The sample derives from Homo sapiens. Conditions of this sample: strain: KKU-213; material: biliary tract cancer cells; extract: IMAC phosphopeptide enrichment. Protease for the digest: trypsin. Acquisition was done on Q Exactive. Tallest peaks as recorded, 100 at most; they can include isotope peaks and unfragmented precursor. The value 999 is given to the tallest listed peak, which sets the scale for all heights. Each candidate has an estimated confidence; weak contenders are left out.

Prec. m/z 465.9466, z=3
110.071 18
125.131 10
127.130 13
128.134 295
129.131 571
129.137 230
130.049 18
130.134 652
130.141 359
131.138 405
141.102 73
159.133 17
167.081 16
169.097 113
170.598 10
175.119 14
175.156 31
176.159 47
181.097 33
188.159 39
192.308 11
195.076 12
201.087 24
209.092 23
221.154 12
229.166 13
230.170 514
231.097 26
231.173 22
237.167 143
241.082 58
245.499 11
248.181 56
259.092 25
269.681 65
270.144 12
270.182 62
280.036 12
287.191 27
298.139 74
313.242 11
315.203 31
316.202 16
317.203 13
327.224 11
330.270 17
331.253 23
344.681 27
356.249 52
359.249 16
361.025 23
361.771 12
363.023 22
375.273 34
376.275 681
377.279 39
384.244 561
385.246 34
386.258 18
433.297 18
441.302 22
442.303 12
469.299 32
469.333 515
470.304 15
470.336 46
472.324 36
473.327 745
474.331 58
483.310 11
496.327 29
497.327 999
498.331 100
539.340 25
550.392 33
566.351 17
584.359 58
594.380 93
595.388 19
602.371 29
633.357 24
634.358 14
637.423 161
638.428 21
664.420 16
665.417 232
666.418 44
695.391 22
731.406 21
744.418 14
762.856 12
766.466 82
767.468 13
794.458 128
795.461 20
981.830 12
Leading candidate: (+229.16)-PGLPAEEPK(+229.16), probability 99%
Monoisotopic mass: 1394.8175 Da; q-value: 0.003; Source protein: Multifunctional protein CAD (CAD, P27708); Stretches of unproven order: none
Explained peaks:
m/z 497.327: b3
m/z 473.327: y2
m/z 376.275: y1
m/z 130.134: tag reporter
m/z 129.131: tag reporter
m/z 384.244: b2
m/z 469.333: a3
m/z 230.170: tag ion
m/z 131.138: tag reporter
m/z 130.141: tag reporter
m/z 128.134: tag reporter
m/z 665.417: b5
m/z 129.137: tag reporter
m/z 637.423: a5
m/z 237.167: y2++
m/z 794.458: b6
m/z 169.097: internal-PA
m/z 498.331: b3 13C
m/z 594.380: b4
m/z 766.466: a6
m/z 298.139: internal-PAE
m/z 141.102: internal-PA-CO
m/z 474.331: y2 13C
m/z 241.082: internal-EE-H2O
m/z 584.359: y3-H2O
m/z 356.249: a2
m/z 470.336: a3 13C
m/z 666.418: b5 13C
m/z 377.279: y1 13C
m/z 385.246: b2 13C
m/z 602.371: y3
m/z 231.097: internal-EE-CO
m/z 259.092: internal-EE
m/z 201.087: internal-AE
m/z 231.173: tag ion 13C
m/z 731.406: y4
m/z 638.428: a5 13C
m/z 795.461: b6 13C
m/z 595.388: b4 13C
m/z 359.249: y1-NH3
m/z 767.468: a6 13C
m/z 127.130: tag reporter
m/z 327.224: b1